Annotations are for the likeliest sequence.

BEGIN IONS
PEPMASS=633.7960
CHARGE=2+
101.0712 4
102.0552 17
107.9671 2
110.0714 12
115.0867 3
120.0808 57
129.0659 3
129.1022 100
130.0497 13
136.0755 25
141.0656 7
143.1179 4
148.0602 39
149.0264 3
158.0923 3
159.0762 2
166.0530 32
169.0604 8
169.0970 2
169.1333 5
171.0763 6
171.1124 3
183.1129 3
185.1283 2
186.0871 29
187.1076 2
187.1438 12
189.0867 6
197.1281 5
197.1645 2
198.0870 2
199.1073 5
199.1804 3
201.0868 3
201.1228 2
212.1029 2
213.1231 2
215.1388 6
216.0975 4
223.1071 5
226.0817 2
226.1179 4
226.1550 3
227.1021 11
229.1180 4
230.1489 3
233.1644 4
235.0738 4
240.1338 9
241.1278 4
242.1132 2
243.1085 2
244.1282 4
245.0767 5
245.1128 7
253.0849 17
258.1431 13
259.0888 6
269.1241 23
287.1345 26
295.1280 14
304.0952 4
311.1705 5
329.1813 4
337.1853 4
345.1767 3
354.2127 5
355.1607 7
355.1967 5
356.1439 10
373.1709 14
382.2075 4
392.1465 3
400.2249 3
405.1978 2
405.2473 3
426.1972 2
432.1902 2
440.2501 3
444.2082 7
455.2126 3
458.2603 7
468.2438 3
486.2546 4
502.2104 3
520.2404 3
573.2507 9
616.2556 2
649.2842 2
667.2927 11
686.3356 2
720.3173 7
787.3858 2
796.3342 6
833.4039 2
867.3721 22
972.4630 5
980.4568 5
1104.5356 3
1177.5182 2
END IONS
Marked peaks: 102.0552 = imm. E; 120.0808 = imm. F; 130.0497 = y1-H2O; 148.0602 = y1; 158.0923 = a2; 169.0604 = b2-NH3; 186.0871 = b2; 269.1241 = b3-H2O; 287.1345 = b3; 295.1280 = y2; 311.1705 = int. NTL-H2O; 329.1813 = int. NTL; 355.1607 = int. EKD-H2O; 373.1709 = int. EKD; 382.2075 = b4-H2O; 392.1465 = int. DEF; 444.2082 = int. AEKD; 502.2104 = int. EKDE; 520.2404 = int. KDEF; 649.2842 = y5-H2O; 667.2927 = y5; 796.3342 = y6; 867.3721 = y7; 972.4630 = b9; 980.4568 = y8
Candidate: ANTLAEKDEFE
Certainty: 99%
Lower-ranked matches: n/a
Modified residues: none
Chemical formula: C54H83N13O22
Mass error: -0.1 ppm
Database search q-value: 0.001
Species: Homo sapiens
Neutral mass: 1265.577 Da
Termini: one end was not made by the enzyme

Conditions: Sample from Homo sapiens. The study maps phosphorylation sites on recombinant human Sgk3 kinase purified from two expression hosts, insect Sf9 cells and human HEK 293T cells, to check stimulation loop, turn motif and hydrophobic motif phosphorylation. Each purified protein was digested with GluC and analysed by LC-MS/MS. Sample conditions: strain: HEK 293T cells (expression host); material: purified recombinant Sgk3 protein; extract: GluC digest. enzyme=Glu-C. The peptides were measured on Q Exactive. Peaks come from MaxQuant's processed lists, in which most multiply charged fragments are given as 1+.